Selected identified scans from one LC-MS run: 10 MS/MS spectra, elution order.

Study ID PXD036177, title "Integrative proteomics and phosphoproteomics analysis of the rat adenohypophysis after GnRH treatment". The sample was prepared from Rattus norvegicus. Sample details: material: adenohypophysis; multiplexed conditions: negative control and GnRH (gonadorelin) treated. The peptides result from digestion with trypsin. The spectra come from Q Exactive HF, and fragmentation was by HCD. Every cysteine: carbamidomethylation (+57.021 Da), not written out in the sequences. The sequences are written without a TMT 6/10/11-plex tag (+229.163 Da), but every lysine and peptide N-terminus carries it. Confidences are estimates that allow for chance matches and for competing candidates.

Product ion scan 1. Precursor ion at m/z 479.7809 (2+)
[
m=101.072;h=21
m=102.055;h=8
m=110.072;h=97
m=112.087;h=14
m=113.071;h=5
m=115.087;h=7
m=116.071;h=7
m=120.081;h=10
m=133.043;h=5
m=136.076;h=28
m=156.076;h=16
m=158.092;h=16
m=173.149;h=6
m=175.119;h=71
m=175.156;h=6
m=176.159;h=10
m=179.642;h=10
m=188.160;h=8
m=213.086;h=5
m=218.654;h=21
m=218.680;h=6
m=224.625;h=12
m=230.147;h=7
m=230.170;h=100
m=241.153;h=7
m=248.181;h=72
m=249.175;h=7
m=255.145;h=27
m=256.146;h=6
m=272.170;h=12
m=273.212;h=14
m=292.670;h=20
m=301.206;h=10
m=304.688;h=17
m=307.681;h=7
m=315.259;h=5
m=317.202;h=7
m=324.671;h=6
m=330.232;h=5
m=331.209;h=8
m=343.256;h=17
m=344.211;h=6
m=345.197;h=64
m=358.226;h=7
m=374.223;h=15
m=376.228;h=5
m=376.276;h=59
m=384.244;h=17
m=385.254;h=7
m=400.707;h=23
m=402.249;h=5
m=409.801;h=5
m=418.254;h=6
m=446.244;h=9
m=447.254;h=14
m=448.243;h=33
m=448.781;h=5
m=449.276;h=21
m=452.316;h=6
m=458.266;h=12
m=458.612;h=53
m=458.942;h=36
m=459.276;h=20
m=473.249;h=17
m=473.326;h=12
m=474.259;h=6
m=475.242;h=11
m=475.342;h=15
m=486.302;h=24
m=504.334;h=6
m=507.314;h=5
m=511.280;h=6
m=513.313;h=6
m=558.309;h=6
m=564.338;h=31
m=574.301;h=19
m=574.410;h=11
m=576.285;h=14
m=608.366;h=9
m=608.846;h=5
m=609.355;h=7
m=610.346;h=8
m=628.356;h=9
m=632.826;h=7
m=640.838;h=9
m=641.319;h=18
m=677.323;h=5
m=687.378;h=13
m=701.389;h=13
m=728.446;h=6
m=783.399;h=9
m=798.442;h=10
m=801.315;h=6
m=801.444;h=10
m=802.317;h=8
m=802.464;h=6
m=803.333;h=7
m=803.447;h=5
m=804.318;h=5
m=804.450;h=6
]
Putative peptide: AGDTIPR (prob. 99%)
Taxon: Rattus norvegicus
Observed mass: 957.547 Da
Fragment ions:
| m/z | ion |
|---|---|
| 230.170 | whole tag |
| 175.119 | y1 |
| 255.145 | y2-NH3 |
| 486.302 | y4 |
| 574.301 | b4 |
| 641.319 | y6-NH3 |
| 473.249 | b3 |
| 158.092 | y1-NH3 |
| 112.087 | immonium R-NH3 |
| 273.212 | a1 |
| 687.378 | b5 |
| 272.170 | y2 |
| 301.206 | b1 |
| 385.254 | y3 |
| 358.226 | b2 |
| 330.232 | a2 |

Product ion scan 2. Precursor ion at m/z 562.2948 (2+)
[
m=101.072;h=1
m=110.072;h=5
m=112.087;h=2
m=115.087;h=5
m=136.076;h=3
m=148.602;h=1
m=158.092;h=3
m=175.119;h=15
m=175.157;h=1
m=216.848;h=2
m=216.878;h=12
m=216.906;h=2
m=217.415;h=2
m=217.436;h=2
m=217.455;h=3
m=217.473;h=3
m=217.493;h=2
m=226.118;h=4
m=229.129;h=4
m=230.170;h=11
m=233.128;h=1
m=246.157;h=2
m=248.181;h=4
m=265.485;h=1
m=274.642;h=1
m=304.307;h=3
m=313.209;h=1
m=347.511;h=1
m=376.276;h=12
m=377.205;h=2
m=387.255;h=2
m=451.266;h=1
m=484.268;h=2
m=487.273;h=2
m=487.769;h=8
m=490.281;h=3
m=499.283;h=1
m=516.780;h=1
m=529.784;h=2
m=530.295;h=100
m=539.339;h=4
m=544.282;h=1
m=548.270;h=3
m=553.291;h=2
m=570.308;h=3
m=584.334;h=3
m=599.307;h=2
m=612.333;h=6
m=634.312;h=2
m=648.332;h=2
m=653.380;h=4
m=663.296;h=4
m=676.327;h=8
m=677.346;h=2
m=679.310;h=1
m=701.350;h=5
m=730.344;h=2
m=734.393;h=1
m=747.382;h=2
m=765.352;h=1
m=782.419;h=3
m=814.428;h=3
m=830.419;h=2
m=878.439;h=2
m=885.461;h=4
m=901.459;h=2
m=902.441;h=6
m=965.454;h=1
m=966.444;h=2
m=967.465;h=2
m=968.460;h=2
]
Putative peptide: M[Oxidation]QEMIAR (prob. 90%)
Taxon: Rattus norvegicus
Observed mass: 1122.575 Da
Fragment ions:
| m/z | ion |
|---|---|
| 530.295 | parent-CH4SO^2 |
| 175.119 | y1 |
| 230.170 | whole tag |
| 701.350 | b4-CH4SO |
| 229.129 | y2-NH3 |
| 158.092 | y1-NH3 |
| 570.308 | b3-CH4SO |
| 490.281 | y4 |
| 747.382 | y6 |
| 553.291 | parent-H2O^2 |
| 634.312 | b3 |
| 112.087 | immonium R-NH3 |
| 730.344 | y6-NH3 |
| 246.157 | y2 |
| 377.205 | b1 |
| 878.439 | b5 |
| 765.352 | b4 |
| 101.072 | immonium Q |

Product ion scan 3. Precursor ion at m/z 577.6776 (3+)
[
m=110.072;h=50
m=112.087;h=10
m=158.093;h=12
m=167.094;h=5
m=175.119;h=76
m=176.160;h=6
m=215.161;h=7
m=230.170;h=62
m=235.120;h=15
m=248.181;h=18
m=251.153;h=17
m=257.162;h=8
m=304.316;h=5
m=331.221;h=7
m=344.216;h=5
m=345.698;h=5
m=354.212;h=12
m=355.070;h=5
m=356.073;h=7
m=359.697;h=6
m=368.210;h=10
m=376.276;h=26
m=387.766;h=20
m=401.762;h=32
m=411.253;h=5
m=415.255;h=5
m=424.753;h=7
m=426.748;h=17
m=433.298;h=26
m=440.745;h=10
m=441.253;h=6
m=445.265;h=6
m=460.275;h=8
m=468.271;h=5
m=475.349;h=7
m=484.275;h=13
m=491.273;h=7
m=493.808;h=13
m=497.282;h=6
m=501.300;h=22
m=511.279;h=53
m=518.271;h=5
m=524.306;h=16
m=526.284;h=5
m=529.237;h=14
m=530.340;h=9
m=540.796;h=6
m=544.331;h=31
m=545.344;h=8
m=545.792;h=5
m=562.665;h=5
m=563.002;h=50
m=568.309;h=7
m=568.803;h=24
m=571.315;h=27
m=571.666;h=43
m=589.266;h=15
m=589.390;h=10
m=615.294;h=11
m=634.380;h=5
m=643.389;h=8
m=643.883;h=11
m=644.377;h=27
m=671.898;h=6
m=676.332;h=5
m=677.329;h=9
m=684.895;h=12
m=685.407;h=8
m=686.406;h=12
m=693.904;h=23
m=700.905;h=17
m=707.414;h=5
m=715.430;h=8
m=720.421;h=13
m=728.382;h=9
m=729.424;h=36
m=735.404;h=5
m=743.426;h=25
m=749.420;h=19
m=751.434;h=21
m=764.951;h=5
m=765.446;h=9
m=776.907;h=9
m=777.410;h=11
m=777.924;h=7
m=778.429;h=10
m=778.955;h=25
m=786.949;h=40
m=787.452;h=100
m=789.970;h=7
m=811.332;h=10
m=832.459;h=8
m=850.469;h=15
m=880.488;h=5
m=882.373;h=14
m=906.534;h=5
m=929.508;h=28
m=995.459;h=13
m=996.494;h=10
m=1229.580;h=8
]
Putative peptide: TNKPSTPTTAVR (prob. 99%)
Observed mass: 1730.011 Da
Fragment ions:
| m/z | ion |
|---|---|
| 175.119 | y1 |
| 230.170 | whole tag |
| 571.666 | parent-H2O^3 |
| 729.424 | b10^2 |
| 401.762 | b3^2 |
| 544.331 | b6^2 |
| 929.508 | y9 |
| 644.377 | y6 |
| 778.955 | b11^2 |
| 693.904 | b9^2 |
| 700.905 | y11^2 |
| 493.808 | b5^2 |
| 720.421 | b10-H2O^2 |
| 684.895 | b9-H2O^2 |
| 158.093 | y1-NH3 |
| 643.883 | y10^2 |
| 112.087 | immonium R-NH3 |
| 728.382 | y7-NH3 |
| 257.162 | y2-NH3 |
| 832.459 | y8 |
| 643.389 | b8^2 |
| 331.221 | b1 |
| 445.265 | b2 |
| 634.380 | b8-H2O^2 |

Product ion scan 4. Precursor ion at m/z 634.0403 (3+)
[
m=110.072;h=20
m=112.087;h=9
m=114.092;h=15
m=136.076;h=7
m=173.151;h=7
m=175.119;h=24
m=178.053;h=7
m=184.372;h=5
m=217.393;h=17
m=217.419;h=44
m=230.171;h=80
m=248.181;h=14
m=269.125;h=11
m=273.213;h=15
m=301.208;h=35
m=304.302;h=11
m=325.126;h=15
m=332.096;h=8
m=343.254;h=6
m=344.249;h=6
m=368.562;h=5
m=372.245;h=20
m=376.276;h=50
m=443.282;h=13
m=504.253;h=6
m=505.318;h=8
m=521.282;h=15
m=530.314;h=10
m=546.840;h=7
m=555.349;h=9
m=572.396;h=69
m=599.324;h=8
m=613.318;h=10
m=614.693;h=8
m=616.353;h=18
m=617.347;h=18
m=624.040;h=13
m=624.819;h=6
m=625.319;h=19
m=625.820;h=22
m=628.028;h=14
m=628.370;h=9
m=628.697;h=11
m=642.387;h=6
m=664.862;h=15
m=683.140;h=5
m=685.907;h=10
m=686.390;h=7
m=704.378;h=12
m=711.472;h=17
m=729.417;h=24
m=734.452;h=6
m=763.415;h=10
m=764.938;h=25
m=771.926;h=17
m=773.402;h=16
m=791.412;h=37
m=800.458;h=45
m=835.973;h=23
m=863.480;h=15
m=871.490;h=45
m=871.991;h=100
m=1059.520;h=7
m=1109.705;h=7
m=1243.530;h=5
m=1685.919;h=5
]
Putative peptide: AAASSSSPGNIRPVK (prob. 99%)
Observed mass: 1899.099 Da
Fragment ions:
| m/z | ion |
|---|---|
| 230.171 | whole tag |
| 572.396 | y3 |
| 376.276 | y1 |
| 800.458 | y14^2 |
| 791.412 | b7 |
| 301.208 | b1 |
| 764.938 | y13^2 |
| 729.417 | y12^2 |
| 372.245 | b2 |
| 617.347 | b5 |
| 711.472 | y4-NH3 |
| 773.402 | b7-H2O |
| 664.862 | b12^2 |
| 273.213 | a1 |
| 443.282 | b3 |
| 704.378 | b6 |
| 269.125 | PGN internal |
| 530.314 | b4 |
| 763.415 | a7 |
| 685.907 | y11^2 |
| 628.370 | parent-NH3^3 |
| 112.087 | immonium R-NH3 |
| 555.349 | y8^2 |
| 1109.705 | y8 |
| 1059.520 | b10 |
| 546.840 | y8-NH3^2 |
| 642.387 | y10^2 |
| 344.249 | a2 |

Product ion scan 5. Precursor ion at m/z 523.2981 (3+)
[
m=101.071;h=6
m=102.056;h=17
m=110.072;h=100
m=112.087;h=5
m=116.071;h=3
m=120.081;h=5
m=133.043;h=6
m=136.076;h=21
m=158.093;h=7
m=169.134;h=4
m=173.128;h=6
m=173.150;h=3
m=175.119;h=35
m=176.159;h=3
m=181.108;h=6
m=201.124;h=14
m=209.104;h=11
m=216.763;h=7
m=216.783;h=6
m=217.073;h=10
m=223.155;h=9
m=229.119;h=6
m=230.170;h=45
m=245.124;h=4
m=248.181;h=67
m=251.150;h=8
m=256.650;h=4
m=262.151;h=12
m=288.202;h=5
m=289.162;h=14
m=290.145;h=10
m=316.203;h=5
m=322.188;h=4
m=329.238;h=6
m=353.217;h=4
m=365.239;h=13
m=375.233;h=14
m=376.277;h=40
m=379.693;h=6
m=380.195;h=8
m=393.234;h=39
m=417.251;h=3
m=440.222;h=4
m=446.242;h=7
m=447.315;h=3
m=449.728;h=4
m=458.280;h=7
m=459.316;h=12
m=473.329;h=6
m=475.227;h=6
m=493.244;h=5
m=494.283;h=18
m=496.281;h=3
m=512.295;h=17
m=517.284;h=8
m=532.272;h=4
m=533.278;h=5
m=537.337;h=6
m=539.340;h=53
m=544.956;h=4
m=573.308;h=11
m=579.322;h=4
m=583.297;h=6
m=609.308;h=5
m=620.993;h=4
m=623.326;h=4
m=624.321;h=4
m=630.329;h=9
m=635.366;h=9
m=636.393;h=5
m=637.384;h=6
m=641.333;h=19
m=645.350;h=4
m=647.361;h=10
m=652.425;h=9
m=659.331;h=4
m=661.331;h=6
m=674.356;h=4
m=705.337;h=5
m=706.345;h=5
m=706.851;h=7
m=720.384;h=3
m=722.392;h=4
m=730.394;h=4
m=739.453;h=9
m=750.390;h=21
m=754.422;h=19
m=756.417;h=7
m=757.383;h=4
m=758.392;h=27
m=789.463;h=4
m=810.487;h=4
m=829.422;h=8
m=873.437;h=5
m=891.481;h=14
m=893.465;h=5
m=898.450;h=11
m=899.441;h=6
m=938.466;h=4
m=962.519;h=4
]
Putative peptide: VEDGQASLYK (prob. 99%)
Taxon: Rattus norvegicus
Observed mass: 1566.872 Da
Fragment ions:
| m/z | ion |
|---|---|
| 539.340 | y2 |
| 230.170 | whole tag |
| 376.277 | y1 |
| 758.392 | b5 |
| 136.076 | immonium Y |
| 102.056 | immonium E |
| 573.308 | b3 |
| 898.450 | b7-H2O |
| 739.453 | y4 |
| 652.425 | y3 |
| 630.329 | b4 |
| 517.284 | parent-H2O^3 |
| 829.422 | b6 |
| 458.280 | b2 |
| 329.238 | b1 |
| 899.441 | b7-NH3 |
| 101.071 | immonium Q |
| 810.487 | y5 |
| 730.394 | a5 |

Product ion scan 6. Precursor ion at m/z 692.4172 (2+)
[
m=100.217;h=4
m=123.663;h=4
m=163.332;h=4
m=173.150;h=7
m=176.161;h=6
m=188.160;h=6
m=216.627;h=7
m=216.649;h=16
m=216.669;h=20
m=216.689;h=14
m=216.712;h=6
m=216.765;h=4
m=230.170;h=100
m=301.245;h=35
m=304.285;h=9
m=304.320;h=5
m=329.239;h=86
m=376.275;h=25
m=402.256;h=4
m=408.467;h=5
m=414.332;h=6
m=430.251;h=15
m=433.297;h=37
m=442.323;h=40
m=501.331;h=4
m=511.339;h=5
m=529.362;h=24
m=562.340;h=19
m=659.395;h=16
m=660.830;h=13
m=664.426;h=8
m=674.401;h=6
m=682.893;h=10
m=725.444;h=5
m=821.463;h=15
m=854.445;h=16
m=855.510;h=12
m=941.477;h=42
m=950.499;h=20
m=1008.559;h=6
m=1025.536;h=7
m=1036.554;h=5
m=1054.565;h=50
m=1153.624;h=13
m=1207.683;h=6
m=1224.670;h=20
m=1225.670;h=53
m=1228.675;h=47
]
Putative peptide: AEVPVPADK (prob. 90%)
Taxon: Rattus norvegicus
Observed mass: 1382.820 Da
Fragment ions:
| m/z | ion |
|---|---|
| 230.170 | whole tag |
| 376.275 | y1 |
| 562.340 | y3 |
| 659.395 | y4 |
| 430.251 | b2 |
| 855.510 | y6 |
| 1008.559 | b8 |
| 725.444 | b5 |
| 402.256 | a2 |
Another precursor seems to contribute: VISYEEGK (2+), giving y2 433.297, b2 442.323, b5 821.463, y5 854.445, y6 941.477, b6 950.499, y7 1054.565

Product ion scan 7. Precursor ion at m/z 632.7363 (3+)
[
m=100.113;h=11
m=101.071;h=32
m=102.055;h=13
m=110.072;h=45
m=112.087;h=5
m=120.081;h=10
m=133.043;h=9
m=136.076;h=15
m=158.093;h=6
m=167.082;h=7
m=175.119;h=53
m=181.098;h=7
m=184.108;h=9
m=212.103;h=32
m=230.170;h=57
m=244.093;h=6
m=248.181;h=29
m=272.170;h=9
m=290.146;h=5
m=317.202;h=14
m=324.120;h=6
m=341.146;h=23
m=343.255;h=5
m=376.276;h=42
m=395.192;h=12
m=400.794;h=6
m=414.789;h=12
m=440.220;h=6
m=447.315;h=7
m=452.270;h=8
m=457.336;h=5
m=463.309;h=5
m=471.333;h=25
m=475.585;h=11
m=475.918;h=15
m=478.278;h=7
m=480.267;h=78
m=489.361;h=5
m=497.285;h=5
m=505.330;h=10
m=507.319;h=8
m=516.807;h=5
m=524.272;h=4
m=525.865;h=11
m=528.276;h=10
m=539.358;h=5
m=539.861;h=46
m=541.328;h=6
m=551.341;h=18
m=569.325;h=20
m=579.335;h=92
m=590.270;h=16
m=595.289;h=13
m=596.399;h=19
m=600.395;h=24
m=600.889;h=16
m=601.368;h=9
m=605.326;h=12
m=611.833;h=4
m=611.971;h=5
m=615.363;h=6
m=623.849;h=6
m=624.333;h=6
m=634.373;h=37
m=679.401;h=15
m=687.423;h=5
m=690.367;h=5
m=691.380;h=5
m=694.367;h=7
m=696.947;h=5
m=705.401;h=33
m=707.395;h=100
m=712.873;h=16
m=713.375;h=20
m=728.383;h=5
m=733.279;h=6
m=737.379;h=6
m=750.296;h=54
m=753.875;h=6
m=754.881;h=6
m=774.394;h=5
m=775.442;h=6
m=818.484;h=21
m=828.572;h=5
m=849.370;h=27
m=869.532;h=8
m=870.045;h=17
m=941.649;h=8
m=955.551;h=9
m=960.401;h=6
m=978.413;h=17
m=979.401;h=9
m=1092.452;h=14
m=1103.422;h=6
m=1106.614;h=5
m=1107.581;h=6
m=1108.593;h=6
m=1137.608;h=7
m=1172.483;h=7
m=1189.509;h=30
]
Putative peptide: KQLLHLAEEK (prob. 99%)
Taxon: Rattus norvegicus
Observed mass: 1895.187 Da
Fragment ions:
| m/z | ion |
|---|---|
| 230.170 | whole tag |
| 539.861 | b5^2 |
| 110.072 | immonium H |
| 376.276 | y1 |
| 634.373 | y3 |
| 705.401 | y4 |
| 101.071 | immonium Q |
| 471.333 | b4^2 |
| 818.484 | y5 |
| 596.399 | b6^2 |
| 102.055 | immonium E |
| 414.789 | b3^2 |
| 955.551 | y6 |
| 941.649 | b4 |
| 478.278 | y6^2 |
| 828.572 | b3 |
Another precursor seems to contribute: SYVQPNEVCNWDR (3+), giving y1 175.119, y2 290.146, b2 480.267, b3 579.335, y4 590.270, b4 707.395, y5 750.296, y6 849.370, y7 978.413, y8 1092.452, y9 1189.509

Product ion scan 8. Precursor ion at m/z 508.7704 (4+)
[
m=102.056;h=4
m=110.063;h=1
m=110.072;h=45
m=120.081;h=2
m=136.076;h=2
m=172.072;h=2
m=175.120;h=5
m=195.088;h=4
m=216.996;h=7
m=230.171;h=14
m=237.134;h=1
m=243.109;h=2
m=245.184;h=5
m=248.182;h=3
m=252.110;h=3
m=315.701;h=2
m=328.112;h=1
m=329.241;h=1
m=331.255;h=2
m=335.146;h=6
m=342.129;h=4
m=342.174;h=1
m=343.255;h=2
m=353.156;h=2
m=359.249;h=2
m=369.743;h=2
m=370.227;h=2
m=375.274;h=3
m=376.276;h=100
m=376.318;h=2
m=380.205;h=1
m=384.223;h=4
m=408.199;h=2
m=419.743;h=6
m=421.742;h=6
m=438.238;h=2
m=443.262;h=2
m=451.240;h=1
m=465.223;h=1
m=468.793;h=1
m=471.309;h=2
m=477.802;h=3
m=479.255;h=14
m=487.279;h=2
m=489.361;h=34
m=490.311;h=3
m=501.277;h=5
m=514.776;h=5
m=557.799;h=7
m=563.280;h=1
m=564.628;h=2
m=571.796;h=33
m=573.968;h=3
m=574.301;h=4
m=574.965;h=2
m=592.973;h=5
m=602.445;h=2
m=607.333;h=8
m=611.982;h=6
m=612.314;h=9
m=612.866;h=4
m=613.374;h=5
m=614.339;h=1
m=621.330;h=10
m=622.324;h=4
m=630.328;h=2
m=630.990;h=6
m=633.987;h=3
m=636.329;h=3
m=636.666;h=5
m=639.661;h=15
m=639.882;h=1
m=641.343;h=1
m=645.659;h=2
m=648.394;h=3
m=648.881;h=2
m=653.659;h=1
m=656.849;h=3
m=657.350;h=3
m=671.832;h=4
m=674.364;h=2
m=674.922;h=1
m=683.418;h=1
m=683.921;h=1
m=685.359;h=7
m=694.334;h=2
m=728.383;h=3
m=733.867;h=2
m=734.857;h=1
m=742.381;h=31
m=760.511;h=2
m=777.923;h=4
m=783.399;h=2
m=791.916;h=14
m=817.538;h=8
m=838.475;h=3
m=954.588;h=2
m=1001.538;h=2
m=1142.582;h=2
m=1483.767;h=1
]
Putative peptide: LTWHAYPEDAENK (prob. 98%)
Taxon: Rattus norvegicus
Observed mass: 2031.052 Da
Fragment ions:
| m/z | ion |
|---|---|
| 376.276 | y1 |
| 110.072 | immonium H |
| 230.171 | whole tag |
| 419.743 | b5^2 |
| 501.277 | b6^2 |
| 384.223 | b4^2 |
| 671.832 | b9^2 |
| 102.056 | immonium E |
| 342.129 | PED internal |
| 838.475 | b5 |
| 1001.538 | b6 |
| 343.255 | b1 |
| 136.076 | immonium Y |
| 359.249 | y1-NH3 |

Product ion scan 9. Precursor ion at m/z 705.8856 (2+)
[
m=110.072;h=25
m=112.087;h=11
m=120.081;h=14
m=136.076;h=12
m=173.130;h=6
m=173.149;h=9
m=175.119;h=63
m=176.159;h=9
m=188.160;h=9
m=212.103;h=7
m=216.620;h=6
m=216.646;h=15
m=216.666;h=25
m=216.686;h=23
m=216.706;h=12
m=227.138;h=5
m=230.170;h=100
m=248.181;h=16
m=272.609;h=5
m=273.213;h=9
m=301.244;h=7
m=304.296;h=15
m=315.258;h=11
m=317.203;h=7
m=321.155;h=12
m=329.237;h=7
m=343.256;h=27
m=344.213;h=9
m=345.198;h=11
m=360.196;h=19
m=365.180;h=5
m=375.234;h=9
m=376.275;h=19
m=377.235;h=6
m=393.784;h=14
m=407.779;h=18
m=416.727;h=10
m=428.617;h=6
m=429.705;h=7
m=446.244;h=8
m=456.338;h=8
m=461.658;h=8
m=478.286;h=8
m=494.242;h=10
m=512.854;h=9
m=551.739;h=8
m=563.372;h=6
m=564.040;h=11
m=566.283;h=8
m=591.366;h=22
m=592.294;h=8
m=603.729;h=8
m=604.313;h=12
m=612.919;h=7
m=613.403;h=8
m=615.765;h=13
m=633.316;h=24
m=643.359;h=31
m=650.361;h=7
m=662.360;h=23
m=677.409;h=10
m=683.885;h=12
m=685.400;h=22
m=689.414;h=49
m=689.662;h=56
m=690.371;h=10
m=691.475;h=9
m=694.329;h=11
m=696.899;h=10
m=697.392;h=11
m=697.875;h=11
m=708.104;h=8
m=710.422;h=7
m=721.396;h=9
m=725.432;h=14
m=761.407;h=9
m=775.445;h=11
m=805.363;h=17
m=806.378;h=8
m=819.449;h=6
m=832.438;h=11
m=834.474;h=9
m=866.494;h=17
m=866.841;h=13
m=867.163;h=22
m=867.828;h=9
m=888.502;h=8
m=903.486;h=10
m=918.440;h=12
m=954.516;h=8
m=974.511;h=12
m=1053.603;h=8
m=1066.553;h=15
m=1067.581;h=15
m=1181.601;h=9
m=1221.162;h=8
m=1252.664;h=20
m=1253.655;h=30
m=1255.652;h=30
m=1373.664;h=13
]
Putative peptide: DTMLAAAAVYR (prob. 90%)
Observed mass: 1409.757 Da
Fragment ions:
| m/z | ion |
|---|---|
| 230.170 | whole tag |
| 175.119 | y1 |
| 1066.553 | y10 |
| 974.511 | b8 |
| 136.076 | immonium Y |
| 321.155 | y2-NH3 |
| 832.438 | b6 |
| 112.087 | immonium R-NH3 |
| 345.198 | b1 |
| 903.486 | b7 |
| 690.371 | b4 |
| 834.474 | y8 |
| 721.396 | y7 |
| 761.407 | b5 |
| 446.244 | b2 |
| 317.203 | a1 |
| 650.361 | y6 |

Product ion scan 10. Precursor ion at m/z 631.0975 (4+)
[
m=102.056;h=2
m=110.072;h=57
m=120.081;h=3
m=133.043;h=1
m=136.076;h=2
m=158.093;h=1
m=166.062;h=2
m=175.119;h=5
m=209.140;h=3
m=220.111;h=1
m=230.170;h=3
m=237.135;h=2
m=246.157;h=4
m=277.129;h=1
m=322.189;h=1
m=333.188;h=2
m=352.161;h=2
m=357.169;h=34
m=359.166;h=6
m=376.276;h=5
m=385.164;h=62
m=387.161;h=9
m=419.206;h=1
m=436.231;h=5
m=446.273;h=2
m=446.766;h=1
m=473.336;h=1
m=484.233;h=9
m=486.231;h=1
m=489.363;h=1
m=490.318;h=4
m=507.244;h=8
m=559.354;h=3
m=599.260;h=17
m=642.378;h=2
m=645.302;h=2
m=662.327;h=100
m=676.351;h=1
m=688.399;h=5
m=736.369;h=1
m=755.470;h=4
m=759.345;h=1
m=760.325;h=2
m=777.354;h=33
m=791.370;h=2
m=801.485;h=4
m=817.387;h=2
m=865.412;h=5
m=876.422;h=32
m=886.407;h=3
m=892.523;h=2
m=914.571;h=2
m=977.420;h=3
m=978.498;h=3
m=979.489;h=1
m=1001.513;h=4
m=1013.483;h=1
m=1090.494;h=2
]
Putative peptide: DVYEELLTQAEIQGNVNK (prob. 90%)
Taxon: Rattus norvegicus
Observed mass: 2520.361 Da
Fragment ions:
| m/z | ion |
|---|---|
| 376.276 | y1 |
| 865.412 | b5 |
| 490.318 | y2 |
| 978.498 | b6 |
| 230.170 | whole tag |
| 102.056 | immonium E |
| 136.076 | immonium Y |
| 736.369 | b4 |
Another precursor seems to contribute: GAGTDEGCLIEILASR (3+), giving y1 175.119, y3 333.188, y4 446.273, y5 559.354, y6 688.399, y7 801.485, b7 817.387, y8 914.571, b8 977.420